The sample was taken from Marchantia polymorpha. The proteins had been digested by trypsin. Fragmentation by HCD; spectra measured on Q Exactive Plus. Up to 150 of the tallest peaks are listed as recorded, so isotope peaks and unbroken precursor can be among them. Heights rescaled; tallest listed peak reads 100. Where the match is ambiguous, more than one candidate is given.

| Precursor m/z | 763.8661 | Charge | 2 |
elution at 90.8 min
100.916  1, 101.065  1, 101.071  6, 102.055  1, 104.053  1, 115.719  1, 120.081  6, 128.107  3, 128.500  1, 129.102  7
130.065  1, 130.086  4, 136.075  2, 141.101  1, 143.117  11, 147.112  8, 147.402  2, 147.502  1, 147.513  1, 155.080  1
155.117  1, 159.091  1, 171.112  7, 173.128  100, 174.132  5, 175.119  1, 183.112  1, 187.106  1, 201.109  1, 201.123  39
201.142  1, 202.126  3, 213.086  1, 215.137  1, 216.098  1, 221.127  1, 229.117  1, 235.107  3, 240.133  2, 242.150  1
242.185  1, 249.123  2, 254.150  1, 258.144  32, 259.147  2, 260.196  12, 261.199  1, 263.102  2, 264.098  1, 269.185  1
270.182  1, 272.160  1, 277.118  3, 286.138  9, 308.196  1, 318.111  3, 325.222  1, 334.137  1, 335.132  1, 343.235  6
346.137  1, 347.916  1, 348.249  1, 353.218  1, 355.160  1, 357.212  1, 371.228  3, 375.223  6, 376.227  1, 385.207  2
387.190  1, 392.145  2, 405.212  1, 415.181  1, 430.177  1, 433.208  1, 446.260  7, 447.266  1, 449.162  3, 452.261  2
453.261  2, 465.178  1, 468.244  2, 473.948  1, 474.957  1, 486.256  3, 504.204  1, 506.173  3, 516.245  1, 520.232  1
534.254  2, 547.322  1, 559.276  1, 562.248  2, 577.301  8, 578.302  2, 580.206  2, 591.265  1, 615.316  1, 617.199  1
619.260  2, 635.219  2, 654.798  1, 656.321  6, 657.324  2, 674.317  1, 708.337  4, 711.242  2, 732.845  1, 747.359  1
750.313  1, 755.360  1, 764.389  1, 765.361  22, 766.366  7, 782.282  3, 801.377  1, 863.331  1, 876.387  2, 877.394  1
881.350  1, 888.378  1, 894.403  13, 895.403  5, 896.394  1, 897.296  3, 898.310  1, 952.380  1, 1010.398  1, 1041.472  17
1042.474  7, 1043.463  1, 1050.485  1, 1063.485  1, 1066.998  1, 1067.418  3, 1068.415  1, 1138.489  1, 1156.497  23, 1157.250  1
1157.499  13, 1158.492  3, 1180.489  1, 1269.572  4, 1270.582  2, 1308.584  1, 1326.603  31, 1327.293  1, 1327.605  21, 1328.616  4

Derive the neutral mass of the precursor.
The neutral mass is 1525.718 Da, from (m/z − 1.00728) × 2.

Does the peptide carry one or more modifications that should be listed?
No modifications to list.

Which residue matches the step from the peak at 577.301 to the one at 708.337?
It works out to 131.036, which fits methionine (M) (residue mass 131.040).

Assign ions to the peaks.
102.055 Imm-E
104.053 Imm-M
120.081 Imm-F
129.102 y1-H2O
130.086 y1-NH3
143.117 internal GL-CO
147.112 y1
171.112 internal GL
173.128 a2
174.132 a2 isotope
183.112 b2-H2O
201.123 b2
202.126 b2 isotope
229.117 internal LD
235.107 internal DF-CO
240.133 b3-H2O
242.185 y2-H2O
249.123 internal FE-CO
258.144 b3
259.147 b3 isotope
260.196 y2
261.199 y2 isotope
263.102 internal DF
270.182 internal VGL
277.118 internal FE
286.138 internal GLD
318.111 internal EGM
334.137 internal FEG
343.235 a4
353.218 b4-H2O
357.212 y3-H2O
371.228 b4
375.223 y3
376.227 y3 isotope
385.207 internal VGLD
392.145 internal DFE
433.208 internal GLDF
446.260 y4
447.266 y4 isotope
449.162 internal DFEG
465.178 internal FEGM
468.244 b5-H2O
486.256 b5
577.301 y5
578.302 y5 isotope
615.316 b6-H2O
654.798 y12-H2O++
708.337 y6
801.377 b8-H2O
876.387 y8-H2O
877.394 y8-H2O isotope
894.403 y8
895.403 y8 isotope
1041.472 y9
1042.474 y9 isotope
1138.489 y10-H2O
1156.497 y10
1157.499 y10 isotope
1269.572 y11
1270.582 y11 isotope
1308.584 y12-H2O
1326.603 y12
1327.605 y12 isotope
1328.616 y12 2nd isotope

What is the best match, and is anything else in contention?
1. TVGLDFEGMMADIK (prob. 99%)

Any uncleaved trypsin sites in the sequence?
No.